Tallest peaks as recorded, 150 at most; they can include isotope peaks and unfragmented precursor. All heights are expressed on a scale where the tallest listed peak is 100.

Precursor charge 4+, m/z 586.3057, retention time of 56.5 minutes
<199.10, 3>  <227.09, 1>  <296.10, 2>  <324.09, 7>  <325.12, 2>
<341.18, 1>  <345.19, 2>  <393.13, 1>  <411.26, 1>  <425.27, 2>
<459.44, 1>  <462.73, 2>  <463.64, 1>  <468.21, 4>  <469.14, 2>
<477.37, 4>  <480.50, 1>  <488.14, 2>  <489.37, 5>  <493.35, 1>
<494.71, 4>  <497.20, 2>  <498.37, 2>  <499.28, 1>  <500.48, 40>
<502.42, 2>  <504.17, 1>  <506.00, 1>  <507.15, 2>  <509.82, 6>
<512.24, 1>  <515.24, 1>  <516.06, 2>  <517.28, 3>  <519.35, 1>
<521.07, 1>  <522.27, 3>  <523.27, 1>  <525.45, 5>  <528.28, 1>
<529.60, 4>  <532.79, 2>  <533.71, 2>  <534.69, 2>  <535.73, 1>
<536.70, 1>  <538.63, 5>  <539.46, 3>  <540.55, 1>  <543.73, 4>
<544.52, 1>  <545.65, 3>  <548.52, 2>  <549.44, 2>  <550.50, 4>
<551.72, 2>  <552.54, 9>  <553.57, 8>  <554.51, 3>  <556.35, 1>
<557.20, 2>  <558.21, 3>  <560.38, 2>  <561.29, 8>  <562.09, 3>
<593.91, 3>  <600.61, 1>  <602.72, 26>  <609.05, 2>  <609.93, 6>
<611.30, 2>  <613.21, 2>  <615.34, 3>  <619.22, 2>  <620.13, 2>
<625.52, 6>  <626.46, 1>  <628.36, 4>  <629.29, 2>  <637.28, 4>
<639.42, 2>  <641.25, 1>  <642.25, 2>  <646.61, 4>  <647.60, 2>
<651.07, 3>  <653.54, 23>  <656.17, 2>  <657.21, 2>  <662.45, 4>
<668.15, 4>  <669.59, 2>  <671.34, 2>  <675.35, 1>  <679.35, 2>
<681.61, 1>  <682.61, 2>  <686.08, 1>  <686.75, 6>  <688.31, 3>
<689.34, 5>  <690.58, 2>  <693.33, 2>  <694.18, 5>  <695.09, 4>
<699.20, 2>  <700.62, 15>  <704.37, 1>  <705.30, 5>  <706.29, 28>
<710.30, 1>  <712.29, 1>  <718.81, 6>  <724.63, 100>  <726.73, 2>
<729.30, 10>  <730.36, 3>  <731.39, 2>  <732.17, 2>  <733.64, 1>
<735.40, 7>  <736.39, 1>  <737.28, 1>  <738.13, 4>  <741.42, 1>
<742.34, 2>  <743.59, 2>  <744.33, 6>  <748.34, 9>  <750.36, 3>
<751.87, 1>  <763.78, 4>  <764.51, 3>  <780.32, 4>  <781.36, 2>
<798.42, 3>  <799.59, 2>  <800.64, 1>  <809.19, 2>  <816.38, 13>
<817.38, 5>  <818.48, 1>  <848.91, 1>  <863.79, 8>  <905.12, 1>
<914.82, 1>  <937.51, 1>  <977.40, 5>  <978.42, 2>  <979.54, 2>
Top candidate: LLNKGYRSVGDWHSTQPVRE
Reliability: confident
Modified residues: none; Molecular formula: C103H160N32O31; Backbone bonds with an ion: 6 of 19; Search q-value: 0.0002; From protein: Probable phosphoadenosine phosphosulfate reductase (met16, Q10270); Residues: 205-224; Species: Schizosaccharomyces pombe; Measured neutral mass: 2341.194 Da; Order not shown by the fragments: L1-Y6, R7-D11, W12-H13, P17-E20
Fragment ions:
500.48,y4
628.36,y5
729.30,y6
816.38,y7
689.34,b6
602.72,b11++
706.29,y12++ or y18+++
629.29,y5 M+1
730.36,y6 M+1
817.38,y7 M+1

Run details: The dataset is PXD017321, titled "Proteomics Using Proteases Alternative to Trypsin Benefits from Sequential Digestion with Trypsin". The sample derives from Schizosaccharomyces pombe OY26. Spectra were acquired by CID fragmentation; the instrument was LTQ Orbitrap Elite. MS2 resolution: low (0.5 m/z tolerance).